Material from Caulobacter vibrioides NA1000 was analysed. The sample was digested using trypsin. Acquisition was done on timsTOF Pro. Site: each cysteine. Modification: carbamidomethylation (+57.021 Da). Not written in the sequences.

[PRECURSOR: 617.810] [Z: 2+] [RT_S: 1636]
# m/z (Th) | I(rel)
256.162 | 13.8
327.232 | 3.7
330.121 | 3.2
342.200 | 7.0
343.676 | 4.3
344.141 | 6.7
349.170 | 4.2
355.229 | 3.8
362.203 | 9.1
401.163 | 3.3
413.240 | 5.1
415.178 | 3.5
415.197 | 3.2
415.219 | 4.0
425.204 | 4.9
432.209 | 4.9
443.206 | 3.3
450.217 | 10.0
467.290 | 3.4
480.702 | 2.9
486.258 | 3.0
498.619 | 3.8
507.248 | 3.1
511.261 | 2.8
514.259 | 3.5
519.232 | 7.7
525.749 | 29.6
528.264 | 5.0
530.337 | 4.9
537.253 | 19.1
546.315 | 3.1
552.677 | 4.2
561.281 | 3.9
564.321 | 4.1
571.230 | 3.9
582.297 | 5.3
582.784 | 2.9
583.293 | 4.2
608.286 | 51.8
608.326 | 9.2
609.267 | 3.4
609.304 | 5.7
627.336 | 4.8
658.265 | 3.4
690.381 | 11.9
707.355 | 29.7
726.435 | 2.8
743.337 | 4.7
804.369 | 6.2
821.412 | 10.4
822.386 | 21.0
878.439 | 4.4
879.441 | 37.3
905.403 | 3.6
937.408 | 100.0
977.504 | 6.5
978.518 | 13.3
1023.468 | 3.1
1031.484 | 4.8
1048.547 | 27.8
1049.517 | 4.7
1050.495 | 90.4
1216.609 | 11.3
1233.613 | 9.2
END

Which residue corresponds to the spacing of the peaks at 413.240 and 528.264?
Observed difference: 115.024. Matching residue: aspartate (D). Residue mass: 115.027.

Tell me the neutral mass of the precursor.
Taking the proton mass 1.00728 off the m/z and then multiplying by 2 gives 1233.605 Da.

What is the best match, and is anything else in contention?
ALLDDVASTSDK
Posterior probability: 99%
Could also be: nothing close

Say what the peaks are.
- 349.170: y3 +SDK
- 450.217: y4 +T
- 537.253: y5 +S
- 608.286: y6 +A
- 707.355: y7 +V
- 822.386: y8 +D
- 937.408: y9 +D
- 1050.495: y10 +L
- 525.749: y10++
- 582.297: y11++ +L
- 413.240: b4
- 528.264: b5 +D
- 627.336: b6 +V
- 432.209: y4-H2O
- 519.232: y5-H2O
- 804.369: y8-H2O
- 609.304: p-NH3++
- 342.200: internal-LLD
- 401.163: internal-DDVA

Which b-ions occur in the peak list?
b4, b5 and b6.

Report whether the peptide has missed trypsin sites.
Missed cleavages: none.